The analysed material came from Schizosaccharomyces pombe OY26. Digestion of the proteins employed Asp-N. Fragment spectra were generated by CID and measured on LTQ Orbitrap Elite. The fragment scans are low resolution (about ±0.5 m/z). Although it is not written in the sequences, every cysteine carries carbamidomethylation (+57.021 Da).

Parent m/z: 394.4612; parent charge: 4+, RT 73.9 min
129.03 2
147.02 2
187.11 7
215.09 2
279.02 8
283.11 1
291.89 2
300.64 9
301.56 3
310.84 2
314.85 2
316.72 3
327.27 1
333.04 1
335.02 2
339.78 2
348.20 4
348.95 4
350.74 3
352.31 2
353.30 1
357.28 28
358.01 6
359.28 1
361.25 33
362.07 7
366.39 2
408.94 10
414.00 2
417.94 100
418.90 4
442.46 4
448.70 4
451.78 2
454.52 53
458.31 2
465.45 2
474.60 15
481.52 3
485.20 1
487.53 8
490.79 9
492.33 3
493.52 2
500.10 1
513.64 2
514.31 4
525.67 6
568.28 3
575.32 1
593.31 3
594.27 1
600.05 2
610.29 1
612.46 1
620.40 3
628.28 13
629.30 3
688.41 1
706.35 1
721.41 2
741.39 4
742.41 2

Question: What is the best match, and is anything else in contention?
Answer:
- DVHEFLLTKDMVK 99%

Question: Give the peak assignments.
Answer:
492.33 y(4)
620.40 y(5)
361.25 y(6)^2
417.94 y(7)^2
474.60 y(8)^2
454.52 y(11)^3
215.09 b(2)
628.28 b(5)
741.39 b(6)
187.11 a(2)
408.94 y(10)^3 or y(7)-H2O^2
629.30 b(5) 13C
742.41 b(6) 13C

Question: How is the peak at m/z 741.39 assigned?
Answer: m/z 741.39 corresponds to b(6), i.e. the first 6 residues (DVHEFL), charge 1+.

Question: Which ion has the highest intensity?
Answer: The annotation at m/z 417.94 is y(7)^2, which stands for the last 7 residues (LTKDMVK), charge 2+.

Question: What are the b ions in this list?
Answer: b2, b5 and b6.